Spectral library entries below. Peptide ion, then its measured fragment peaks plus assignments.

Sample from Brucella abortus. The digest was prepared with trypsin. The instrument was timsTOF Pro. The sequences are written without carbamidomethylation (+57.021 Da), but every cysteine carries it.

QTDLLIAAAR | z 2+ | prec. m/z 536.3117
m/z:195.068 rel:1
m/z:195.077 rel:1
m/z:213.085 rel:1 id:b(2)-NH3
m/z:229.129 rel:2 id:y(2)-NH3
m/z:275.171 rel:1
m/z:299.160 rel:1
m/z:301.161 rel:1
m/z:310.104 rel:1
m/z:317.193 rel:7 id:y(3)
m/z:327.128 rel:16 id:b(3)-H2O
m/z:328.112 rel:3 id:b(3)-NH3
m/z:328.125 rel:2
m/z:330.168 rel:1 id:int(TDL)
m/z:342.208 rel:1
m/z:345.139 rel:3 id:b(3)
m/z:369.203 rel:2
m/z:388.232 rel:42 id:y(4)
m/z:395.197 rel:1
m/z:412.221 rel:3
m/z:413.204 rel:13
m/z:423.188 rel:3
m/z:440.215 rel:4 id:b(4)-H2O
m/z:441.188 rel:3
m/z:441.199 rel:18 id:b(4)-NH3
m/z:454.335 rel:1
m/z:458.229 rel:3 id:b(4)
m/z:480.235 rel:3
m/z:484.288 rel:1 id:y(5)-NH3
m/z:499.758 rel:1
m/z:501.316 rel:73 id:y(5)
m/z:505.786 rel:4
m/z:508.271 rel:2
m/z:519.803 rel:1
m/z:526.290 rel:2
m/z:553.298 rel:3 id:b(5)-H2O
m/z:554.280 rel:8 id:b(5)-NH3
m/z:571.310 rel:3 id:b(5)
m/z:573.378 rel:1
m/z:597.320 rel:4
m/z:614.399 rel:50 id:y(6)
m/z:615.446 rel:1
m/z:649.362 rel:1
m/z:684.393 rel:1 id:b(6)
m/z:701.984 rel:1
m/z:711.351 rel:1
m/z:712.340 rel:4
m/z:727.482 rel:12 id:y(7)
m/z:727.507 rel:2
m/z:728.341 rel:2
m/z:842.509 rel:34 id:y(8)
m/z:875.401 rel:3
m/z:905.450 rel:1
m/z:926.565 rel:2
m/z:943.556 rel:10 id:y(9)
m/z:953.542 rel:2
m/z:1035.592 rel:11
m/z:1053.607 rel:100
ID confidence: confident, 99%